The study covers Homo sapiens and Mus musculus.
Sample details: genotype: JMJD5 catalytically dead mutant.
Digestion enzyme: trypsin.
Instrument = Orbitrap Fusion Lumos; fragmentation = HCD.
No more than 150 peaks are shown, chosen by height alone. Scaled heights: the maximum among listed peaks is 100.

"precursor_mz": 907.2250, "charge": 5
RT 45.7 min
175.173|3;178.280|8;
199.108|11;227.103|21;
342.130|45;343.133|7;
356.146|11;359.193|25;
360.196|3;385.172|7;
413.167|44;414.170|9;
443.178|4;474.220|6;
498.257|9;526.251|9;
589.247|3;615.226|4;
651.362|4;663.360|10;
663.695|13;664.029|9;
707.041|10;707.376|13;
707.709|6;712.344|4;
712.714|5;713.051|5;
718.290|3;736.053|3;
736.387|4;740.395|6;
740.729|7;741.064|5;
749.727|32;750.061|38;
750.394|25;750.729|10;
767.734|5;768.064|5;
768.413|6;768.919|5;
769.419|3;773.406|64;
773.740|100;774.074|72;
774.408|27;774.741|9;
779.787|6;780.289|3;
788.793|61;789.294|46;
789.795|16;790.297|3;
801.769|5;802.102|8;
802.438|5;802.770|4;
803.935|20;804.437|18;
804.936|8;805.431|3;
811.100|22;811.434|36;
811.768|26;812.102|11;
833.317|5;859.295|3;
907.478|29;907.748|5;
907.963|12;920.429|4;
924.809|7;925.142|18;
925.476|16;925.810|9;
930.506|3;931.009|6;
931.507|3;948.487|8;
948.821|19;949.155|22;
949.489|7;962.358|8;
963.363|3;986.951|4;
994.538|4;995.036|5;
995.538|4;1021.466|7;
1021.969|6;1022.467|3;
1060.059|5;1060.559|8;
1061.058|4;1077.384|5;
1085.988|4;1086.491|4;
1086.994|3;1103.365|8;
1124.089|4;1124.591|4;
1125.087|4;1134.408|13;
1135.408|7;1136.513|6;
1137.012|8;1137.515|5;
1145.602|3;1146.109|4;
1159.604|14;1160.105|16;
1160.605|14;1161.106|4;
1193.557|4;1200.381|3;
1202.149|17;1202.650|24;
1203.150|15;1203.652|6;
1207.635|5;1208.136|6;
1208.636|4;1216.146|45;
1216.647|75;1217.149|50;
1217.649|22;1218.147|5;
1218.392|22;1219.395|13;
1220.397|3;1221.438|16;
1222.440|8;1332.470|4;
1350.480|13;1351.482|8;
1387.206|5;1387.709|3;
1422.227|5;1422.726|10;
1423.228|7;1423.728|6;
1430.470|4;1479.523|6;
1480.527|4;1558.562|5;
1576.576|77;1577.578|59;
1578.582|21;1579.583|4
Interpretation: QRLFENLRMLPHAPGVQMQAIPEDAIPEESGDEDEDDPDK
Match probability: 99%
Monoisotopic mass: 4531.0908 Da; Precursor error: -0.5 ppm; Bonds covered: 23 of 39; From protein: Histone deacetylase 1 (HDAC1, Q13547); Location: 364-403; Taxon: Homo sapiens
Interpreted peaks: y3 at 359.193; y4 at 474.220; y5 at 589.247; y6 at 718.290; y7 at 833.317; y8 at 962.358; y9 at 1077.384; y10 at 1134.408; y11 at 1221.438; y12 at 1350.480; y13 at 1479.523; y14 at 1576.576; y14^2 at 788.793; b10^2 at 651.362; b12^2 at 768.413; b13^2 at 803.935; b16^2 at 930.506; b17^2 at 994.538; b17^3 at 663.360; b18^2 at 1060.059; b18^3 at 707.041; b19^2 at 1124.089; b19^3 at 749.727; b20^2 at 1159.604; b20^3 at 773.406; b21^2 at 1216.146; b21^3 at 811.100; b24^3 at 924.809; b25^2 at 1422.227; b25^3 at 948.487; y12-18 at 1332.470; y14-18 at 1558.562; y14-18^2 at 779.787; b21-17^2 at 1207.635; internal-PE-28 at 199.108; internal-PE at 227.103; internal-PED at 342.130; internal-PEE at 356.146; internal-PEDA at 413.167; internal-PEES at 443.178; internal-PEDAI at 526.251; internal-PEESGD at 615.226; internal-PED isotope at 343.133; y3 isotope at 360.196; internal-PEDA isotope at 414.170; b17^3 isotope at 663.695; b17^3 2nd isotope at 664.029; b18^3 isotope at 707.376; b18^3 2nd isotope at 707.709; b19^3 isotope at 750.061; b19^3 2nd isotope at 750.394; b19^3 3rd isotope at 750.729; b12^2 isotope at 768.919; b12^2 2nd isotope at 769.419; b20^3 isotope at 773.740; b20^3 2nd isotope at 774.074; b20^3 3rd isotope at 774.408; y14-18^2 isotope at 780.289; y14^2 isotope at 789.294; y14^2 2nd isotope at 789.795; y14^2 3rd isotope at 790.297; b13^2 isotope at 804.437; b13^2 2nd isotope at 804.936; b13^2 3rd isotope at 805.431; b21^3 isotope at 811.434; b21^3 2nd isotope at 811.768; b21^3 3rd isotope at 812.102; b24^3 isotope at 925.142; b24^3 2nd isotope at 925.476; b24^3 3rd isotope at 925.810; b16^2 isotope at 931.009; b16^2 2nd isotope at 931.507; b25^3 isotope at 948.821; b25^3 2nd isotope at 949.155; b25^3 3rd isotope at 949.489; y8 isotope at 963.363; b17^2 isotope at 995.036; b17^2 2nd isotope at 995.538; b18^2 isotope at 1060.559; b18^2 2nd isotope at 1061.058; b19^2 isotope at 1124.591; b19^2 2nd isotope at 1125.087; y10 isotope at 1135.408; b20^2 isotope at 1160.105; b20^2 2nd isotope at 1160.605; b20^2 3rd isotope at 1161.106; b21-17^2 isotope at 1208.136; b21-17^2 2nd isotope at 1208.636; b21^2 isotope at 1216.647; b21^2 2nd isotope at 1217.149; b21^2 3rd isotope at 1217.649; y11 isotope at 1222.440; y12 isotope at 1351.482; b25^2 isotope at 1422.726; b25^2 2nd isotope at 1423.228; b25^2 3rd isotope at 1423.728; y13 isotope at 1480.527; y14 isotope at 1577.578; y14 2nd isotope at 1578.582; y14 3rd isotope at 1579.583